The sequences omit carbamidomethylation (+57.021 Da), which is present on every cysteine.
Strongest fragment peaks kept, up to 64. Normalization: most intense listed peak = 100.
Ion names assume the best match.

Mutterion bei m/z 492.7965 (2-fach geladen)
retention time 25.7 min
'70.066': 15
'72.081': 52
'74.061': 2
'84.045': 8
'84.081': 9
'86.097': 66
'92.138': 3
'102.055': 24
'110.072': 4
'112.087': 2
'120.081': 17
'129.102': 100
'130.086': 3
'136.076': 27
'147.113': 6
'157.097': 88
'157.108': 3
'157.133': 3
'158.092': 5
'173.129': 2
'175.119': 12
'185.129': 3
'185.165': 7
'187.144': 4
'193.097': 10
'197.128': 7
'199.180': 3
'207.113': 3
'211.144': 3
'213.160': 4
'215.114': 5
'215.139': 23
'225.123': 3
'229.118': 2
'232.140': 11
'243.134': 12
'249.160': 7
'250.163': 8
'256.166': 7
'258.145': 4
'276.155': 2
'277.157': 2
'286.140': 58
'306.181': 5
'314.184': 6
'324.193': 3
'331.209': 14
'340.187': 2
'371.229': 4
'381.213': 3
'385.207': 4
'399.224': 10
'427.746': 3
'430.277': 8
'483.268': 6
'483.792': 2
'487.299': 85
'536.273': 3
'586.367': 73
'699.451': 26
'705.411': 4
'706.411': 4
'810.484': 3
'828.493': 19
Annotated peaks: {"y1 +R": 175.119, "y2 +G": 232.140, "y3 +V": 331.209, "y4 +V": 430.277, "y5 +G": 487.299, "y6 +V": 586.367, "y7 +I": 699.451, "y8 +E": 828.493, "b2 +GV": 157.097, "b3 +E": 286.140, "b4 +I": 399.224, "y1-H2O": 157.108, "y1-NH3": 158.092, "y2-NH3": 215.114, "y3-NH3": 314.184, "b4-H2O": 381.213, "a2": 129.102, "a3": 258.145, "a4": 371.229, "precursor-H2O++": 483.792, "internal-IV-CO": 185.165, "internal-IV": 213.160, "internal-EI-CO": 215.139, "internal-EI-H2O": 225.123, "internal-VE": 229.118, "internal-EI": 243.134, "internal-VGV": 256.166, "Imm-V": 72.081, "Imm-E-H2O": 84.045, "Imm-L/I": 86.097, "Imm-E": 102.055, "Imm-R-NH3": 112.087}
Call: GVEIVGVVGR - very strong, 99%
Modifications: none; Calculated monoisotopic mass: 983.5764 Da; Precursor mass error: +2.1 ppm; Matched intensity: 81%; Backbone bonds with an ion: 8 of 9; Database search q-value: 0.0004; Taxon: Tepidimicrobium xylanilyticum; Precursor neutral mass: 983.578 Da

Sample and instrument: Recorded for this sample: organism: SEM1b microbial consortium (Ruminiclostridium thermocellum, Coprothermobacter proteolyticus, Methanothermobacter thermautotrophicus and others); material: cells from culture; medium: spruce cellulose medium; time: 38 h. Proteins were proteolysed with trypsin. Fragment spectra were generated by HCD and measured on Q Exactive.